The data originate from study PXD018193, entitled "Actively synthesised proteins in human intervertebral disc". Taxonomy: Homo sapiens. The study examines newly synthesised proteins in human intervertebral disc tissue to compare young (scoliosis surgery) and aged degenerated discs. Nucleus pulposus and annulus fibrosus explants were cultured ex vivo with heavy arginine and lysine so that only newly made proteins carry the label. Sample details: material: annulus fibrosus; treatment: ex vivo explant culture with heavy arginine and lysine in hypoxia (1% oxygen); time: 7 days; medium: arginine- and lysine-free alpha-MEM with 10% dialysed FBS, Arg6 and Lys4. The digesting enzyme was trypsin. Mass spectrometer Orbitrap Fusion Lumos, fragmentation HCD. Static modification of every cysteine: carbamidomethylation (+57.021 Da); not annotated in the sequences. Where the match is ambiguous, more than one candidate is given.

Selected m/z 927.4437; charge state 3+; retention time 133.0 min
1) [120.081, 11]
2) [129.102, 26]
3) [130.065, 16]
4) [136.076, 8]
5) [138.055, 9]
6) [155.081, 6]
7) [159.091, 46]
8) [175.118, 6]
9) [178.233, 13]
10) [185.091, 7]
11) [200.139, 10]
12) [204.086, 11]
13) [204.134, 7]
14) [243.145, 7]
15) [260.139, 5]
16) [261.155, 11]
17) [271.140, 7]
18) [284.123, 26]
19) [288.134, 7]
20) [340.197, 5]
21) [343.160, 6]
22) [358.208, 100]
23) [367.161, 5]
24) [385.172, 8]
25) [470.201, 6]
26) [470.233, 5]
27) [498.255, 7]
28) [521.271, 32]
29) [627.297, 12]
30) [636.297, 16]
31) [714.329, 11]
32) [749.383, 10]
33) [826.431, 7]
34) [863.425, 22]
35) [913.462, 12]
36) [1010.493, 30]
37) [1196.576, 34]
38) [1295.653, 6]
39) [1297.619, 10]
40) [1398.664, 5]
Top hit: AKPADTLESPGEWTTWFNIDYPGGK, 99%
Modified residues: none; Monoisotopic mass: 2779.3130 Da; Mass error: -1.3 ppm; Protein: Cartilage intermediate layer protein 1 (CILP, O75339); Taxon: Homo sapiens; Neutral mass: 2779.309 Da; Residues the ladder does not order: A1-K2, P3-E8, P10-E12, T15-W16, G24-K25
Explained peaks:
1) [120.081, 11] Imm-F
2) [129.102, 26] y1-H2O
3) [130.065, 16] ?
4) [136.076, 8] Imm-Y
5) [138.055, 9] ?
6) [155.081, 6] int. PG
7) [159.091, 46] Imm-W
8) [175.118, 6] ?
9) [178.233, 13] ?
10) [185.091, 7] int. SP
11) [200.139, 10] b2
12) [204.086, 11] ?
13) [204.134, 7] y2
14) [243.145, 7] y3-H2O
15) [260.139, 5] int. WT-CO
16) [261.155, 11] y3
17) [271.140, 7] ?
18) [284.123, 26] int. PAD
19) [288.134, 7] int. WT
20) [340.197, 5] y4-H2O
21) [343.160, 6] int. NID
22) [358.208, 100] y4
23) [367.161, 5] ?
24) [385.172, 8] int. PADT
25) [470.201, 6] int. PGEW
26) [470.233, 5] ?
27) [498.255, 7] int. PADTL
28) [521.271, 32] y5
29) [627.297, 12] int. PADTLE
30) [636.297, 16] y6
31) [714.329, 11] ?
32) [749.383, 10] y7
33) [826.431, 7] b8
34) [863.425, 22] y8
35) [913.462, 12] b9
36) [1010.493, 30] y9
37) [1196.576, 34] b12
38) [1295.653, 6] ?
39) [1297.619, 10] y11
40) [1398.664, 5] y12